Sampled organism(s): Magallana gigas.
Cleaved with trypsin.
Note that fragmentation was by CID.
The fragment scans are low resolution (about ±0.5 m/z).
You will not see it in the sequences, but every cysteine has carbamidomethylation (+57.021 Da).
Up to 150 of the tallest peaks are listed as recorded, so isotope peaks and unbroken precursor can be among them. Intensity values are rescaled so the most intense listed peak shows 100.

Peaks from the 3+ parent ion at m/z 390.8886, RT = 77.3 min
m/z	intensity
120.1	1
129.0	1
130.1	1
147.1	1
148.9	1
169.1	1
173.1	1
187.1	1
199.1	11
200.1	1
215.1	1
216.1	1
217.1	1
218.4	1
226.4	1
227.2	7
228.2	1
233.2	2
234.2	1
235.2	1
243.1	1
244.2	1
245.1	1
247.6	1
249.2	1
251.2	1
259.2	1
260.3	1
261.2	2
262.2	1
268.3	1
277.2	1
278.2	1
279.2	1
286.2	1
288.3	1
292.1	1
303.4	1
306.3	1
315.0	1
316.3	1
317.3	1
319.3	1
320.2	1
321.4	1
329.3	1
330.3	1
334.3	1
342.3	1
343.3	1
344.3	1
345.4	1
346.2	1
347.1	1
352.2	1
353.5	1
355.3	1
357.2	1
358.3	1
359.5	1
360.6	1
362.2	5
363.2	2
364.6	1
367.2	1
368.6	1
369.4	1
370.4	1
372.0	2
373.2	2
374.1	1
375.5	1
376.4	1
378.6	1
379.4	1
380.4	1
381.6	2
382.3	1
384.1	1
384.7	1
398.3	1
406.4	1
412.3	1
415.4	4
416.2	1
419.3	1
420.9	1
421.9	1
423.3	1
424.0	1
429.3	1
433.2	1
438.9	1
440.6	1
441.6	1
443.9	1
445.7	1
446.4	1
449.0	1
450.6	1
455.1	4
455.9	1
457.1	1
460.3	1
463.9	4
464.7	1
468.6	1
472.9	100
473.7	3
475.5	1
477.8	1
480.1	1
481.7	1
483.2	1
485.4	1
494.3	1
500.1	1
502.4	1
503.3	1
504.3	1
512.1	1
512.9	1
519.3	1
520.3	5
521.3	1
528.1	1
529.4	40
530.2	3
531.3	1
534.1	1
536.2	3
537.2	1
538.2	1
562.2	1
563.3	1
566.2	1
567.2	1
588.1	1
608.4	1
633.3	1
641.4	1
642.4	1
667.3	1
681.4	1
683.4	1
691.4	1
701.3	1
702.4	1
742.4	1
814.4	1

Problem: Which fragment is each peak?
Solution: a2 (199.1), y6(2+) (372.0), y7(2+) (415.4), y8-H2O(2+) (463.9), y8(2+) (472.9), y9-H2O(2+) (520.3), y9(2+) (529.4)

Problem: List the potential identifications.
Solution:
- ILDSTFHLPK - 0.99

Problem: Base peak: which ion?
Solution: Assignment for m/z 472.9: y8(2+), i.e. the last 8 residues (DSTFHLPK), charge 2+.